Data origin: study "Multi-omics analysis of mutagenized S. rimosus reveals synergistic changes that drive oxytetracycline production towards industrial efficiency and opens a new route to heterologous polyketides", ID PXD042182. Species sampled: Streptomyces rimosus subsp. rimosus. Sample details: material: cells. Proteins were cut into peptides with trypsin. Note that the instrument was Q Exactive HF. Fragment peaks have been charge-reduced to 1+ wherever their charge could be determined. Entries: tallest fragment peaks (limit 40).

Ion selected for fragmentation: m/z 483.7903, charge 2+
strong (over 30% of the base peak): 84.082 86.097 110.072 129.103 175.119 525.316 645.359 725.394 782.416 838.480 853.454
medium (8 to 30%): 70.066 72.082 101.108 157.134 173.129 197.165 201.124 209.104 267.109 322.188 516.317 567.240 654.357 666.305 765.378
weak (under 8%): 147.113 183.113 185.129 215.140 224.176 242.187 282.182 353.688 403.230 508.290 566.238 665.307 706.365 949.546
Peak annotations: 175.12 = y1 +R, 525.32 = y5, 654.36 = y6 +E, 725.39 = y7 +A, 838.48 = y8 +L, 242.19 = b2 +KL, 508.29 = y5-NH3, 224.18 = b2-H2O, 101.11 = a1, 70.07 = P immonium, 72.08 = V immonium, 84.08 = K-NH3 immonium, 86.10 = L/I immonium
Plausible peptides:
1. KLAEPGPVR (confident)
Molecular formula: C43H75N13O12 | Mass error: +0.2 ppm | Backbone bonds with an ion: 5 of 8 | From protein: UDP-glucose 4-epimerase (galE3, A0ABY3Z6Q0) | Location: 235-243 | Taxon: Streptomyces rimosus | Precursor neutral mass: 965.566 Da